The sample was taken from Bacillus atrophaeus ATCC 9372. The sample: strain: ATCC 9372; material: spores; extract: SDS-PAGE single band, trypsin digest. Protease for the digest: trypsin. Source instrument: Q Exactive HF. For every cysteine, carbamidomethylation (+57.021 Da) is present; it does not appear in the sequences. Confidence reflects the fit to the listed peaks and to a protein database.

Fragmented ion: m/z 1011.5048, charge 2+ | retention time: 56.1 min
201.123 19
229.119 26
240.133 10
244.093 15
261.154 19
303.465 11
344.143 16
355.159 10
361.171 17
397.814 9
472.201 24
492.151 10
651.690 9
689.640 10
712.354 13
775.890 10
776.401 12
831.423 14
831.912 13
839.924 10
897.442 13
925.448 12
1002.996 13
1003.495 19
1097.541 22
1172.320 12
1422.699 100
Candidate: DLDQKPLDEKEYSSLNK
Estimated confidence: 90%
Modifications: none | Molecular formula: C87H140N22O33 | Theoretical neutral mass: 2020.9953 Da | Precursor error: -0.1 ppm | Matched intensity: 71% | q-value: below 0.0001 | From protein: Spore membrane component (BATR1942_09340, A0ABM5LYI6) | Species: Bacillus atrophaeus | Measured neutral mass: 2020.995 Da | Stretches of unproven order: D1-L2, P6-D8, E9-L15, N16-K17
Marked peaks:
1422.699,y12
229.119,b2
472.201,b4
1097.541,y9
261.154,y2
201.123,a2
1003.495,precursor-NH3++ iso1
344.143,b3
244.093,internal-DQ
831.423,y14-NH3++
897.442,y15++
1002.996,precursor-NH3++
925.448,b8
839.924,y14++
775.890,y13++